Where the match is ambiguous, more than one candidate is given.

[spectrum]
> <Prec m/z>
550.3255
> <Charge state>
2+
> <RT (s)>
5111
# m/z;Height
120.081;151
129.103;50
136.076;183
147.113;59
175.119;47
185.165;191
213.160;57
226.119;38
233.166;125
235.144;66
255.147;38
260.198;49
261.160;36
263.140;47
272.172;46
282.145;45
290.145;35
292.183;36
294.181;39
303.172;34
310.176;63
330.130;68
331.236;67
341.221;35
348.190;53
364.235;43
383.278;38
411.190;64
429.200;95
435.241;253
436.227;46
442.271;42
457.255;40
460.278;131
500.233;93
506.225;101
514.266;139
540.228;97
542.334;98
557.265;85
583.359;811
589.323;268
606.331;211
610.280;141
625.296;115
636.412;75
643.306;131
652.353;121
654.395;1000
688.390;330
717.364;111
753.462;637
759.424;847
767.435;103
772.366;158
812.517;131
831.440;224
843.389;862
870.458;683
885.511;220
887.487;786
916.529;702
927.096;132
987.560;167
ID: LVQAVEEALK - almost certain
Mods: none
Calculated monoisotopic mass: 1098.6285 Da
Share of listed intensity explained: 33%
Cleavages seen: 8 of 9
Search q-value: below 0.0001
Precursor neutral mass: 1098.636 Da
Annotated peaks: y1-H2O 129.103, y1 147.113, a2 185.165, b2 213.160, y2 260.198, internal EEA 330.130, y3 331.236, b3 341.221, internal AVEE 429.200, y8-H2O(2+) 435.241, y4-H2O 442.271, y4 460.278, y5 589.323, y6 688.390, y7 759.424, y8-NH3 870.458, y8 887.487

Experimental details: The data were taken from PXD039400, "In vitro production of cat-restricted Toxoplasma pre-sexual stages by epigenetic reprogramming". Species in the dataset: Homo sapiens and Toxoplasma gondii RH. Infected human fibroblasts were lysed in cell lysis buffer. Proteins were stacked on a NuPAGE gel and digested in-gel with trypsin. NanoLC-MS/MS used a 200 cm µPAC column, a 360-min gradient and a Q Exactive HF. Sample details: strain: RH AP2XII-1 mAID / AP2XI-2 mAID; material: infected human foreskin fibroblast cells; genotype: AP2XII-1 and AP2XI-2 conditional double knockdown (auxin-inducible degron); treatment: indole-3-acetic acid (AP2 depletion); time: 48 h; medium: DMEM with 10% fetal bovine serum. The digesting enzyme was trypsin. Acquisition instrument: Q Exactive HF.